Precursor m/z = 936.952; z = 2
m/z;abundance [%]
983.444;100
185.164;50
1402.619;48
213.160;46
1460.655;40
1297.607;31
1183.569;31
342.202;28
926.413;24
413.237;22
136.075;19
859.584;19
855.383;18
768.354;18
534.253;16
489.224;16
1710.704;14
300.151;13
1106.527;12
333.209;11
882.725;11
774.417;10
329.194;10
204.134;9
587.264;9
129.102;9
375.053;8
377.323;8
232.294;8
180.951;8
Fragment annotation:
ion	m/z
y1-18	129.102
imm(Y)	136.075
a2	185.164
b2	213.160
b3	342.202
b4	413.237
y4	534.253
y6	768.354
y7	855.383
y8	926.413
y9	983.444
y11	1183.569
y12	1297.607
y13	1460.655
Assignment: IVEAYNSIGASYANTD[Carbamidomethyl]K
Certainty: favoured
Neutral mass: 1871.889 Da

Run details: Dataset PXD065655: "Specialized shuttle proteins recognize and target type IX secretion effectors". The specimen is from Flavobacterium johnsoniae. The study asks which PorP/SprF-like shuttle proteins recognize Type B C-terminal domains (CTDs) of type IX secretion substrates in Flavobacterium johnsoniae. Strains producing sfGFP fused to various CTDs, or periplasmic sfGFP as a control, were cross-linked and anti-GFP pull-downs were analysed by label-free quantitative proteomics, with three biological replicates each injected three times. Recorded for this sample: strain: CJ1827 (streptomycin-resistant derivative of ATCC 17061); material: cell lysate; medium: Casitone Yeast Extract (CYE); extract: anti-GFP co-immunoprecipitation after DSSO cross-linking. The digesting enzyme was trypsin. For these measurements the instrument was Q Exactive Plus. Multiply charged fragments may be listed at their singly charged m/z, since the data were charge-deconvoluted.